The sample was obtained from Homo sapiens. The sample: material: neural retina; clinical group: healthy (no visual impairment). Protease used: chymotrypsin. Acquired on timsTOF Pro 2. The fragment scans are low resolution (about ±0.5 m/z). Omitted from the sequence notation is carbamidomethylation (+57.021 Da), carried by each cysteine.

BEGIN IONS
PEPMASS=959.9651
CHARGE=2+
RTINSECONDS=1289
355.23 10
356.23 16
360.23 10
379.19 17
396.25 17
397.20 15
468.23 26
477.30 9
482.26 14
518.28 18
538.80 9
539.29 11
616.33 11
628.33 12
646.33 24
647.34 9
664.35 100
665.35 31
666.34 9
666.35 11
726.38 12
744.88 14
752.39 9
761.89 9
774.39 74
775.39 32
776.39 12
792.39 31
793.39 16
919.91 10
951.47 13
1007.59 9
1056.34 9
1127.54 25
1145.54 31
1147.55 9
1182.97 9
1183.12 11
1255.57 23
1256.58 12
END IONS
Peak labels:
397.20  y3+
468.23  y4+
664.35  y6+
792.39  y7+
1145.54  y10+
355.23  b4+
518.28  b5+
646.33  b6+
774.39  b7+
1127.54  b10+
1255.57  b11+
379.19  y3-H2O+
628.33  b6-H2O+
665.35  y6+ 13C
775.39  b7+ 13C
793.39  y7+ 13C
Peptide candidates:
* SAPVYQQPQQQPVAQSY, probability 99%
Monoisotopic mass: 1917.9221 Da
Explained intensity: 64%
Backbone bonds with an ion: 8 of 16
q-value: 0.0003
Protein's organism: Homo sapiens